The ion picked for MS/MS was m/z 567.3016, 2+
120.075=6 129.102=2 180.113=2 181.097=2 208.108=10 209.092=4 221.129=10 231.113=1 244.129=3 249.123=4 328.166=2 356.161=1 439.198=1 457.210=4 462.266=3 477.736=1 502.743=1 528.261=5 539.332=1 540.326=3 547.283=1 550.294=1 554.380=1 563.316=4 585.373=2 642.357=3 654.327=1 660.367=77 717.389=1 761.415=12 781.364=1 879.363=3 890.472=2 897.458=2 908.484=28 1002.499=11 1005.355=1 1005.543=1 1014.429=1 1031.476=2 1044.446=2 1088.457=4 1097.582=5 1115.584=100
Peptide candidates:
1) QPFTPTSRSL	99%
Mods: none
Calculated monoisotopic mass: 1132.5877 Da
Error: +0.9 ppm
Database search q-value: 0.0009
From protein: Nuclear pore complex protein Nup107 (NUP107, P57740)
Protein positions: 61-70
Species: Homo sapiens
Precursor neutral mass: 1132.589 Da
Fragment ions:
  208.108 b2-18
  209.092 b2-17
  221.129 FT-28 internal
  231.113 FT-18 internal
  249.123 FT internal
  356.161 b3-17
  457.210 b4-17
  462.266 y4
  563.316 y5
  642.357 y6-18
  654.327 b6-18
  660.367 y6
  761.415 y7
  890.472 y8-18
  897.458 b8-18
  908.484 y8
  1002.499 b9
  1005.543 y9

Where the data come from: The sample originates from Homo sapiens. Sample conditions: strain: C1R.B*07:02; material: B-lymphoblastoid cells; genotype: transfected with HLA-B*07:02; treatment: uninfected; extract: HLA class I peptides immunopurified with W6/32 antibody; fraction: pool 4. The peptides were not produced by a protease digestion step. Tandem mass spectra were obtained on Q Exactive.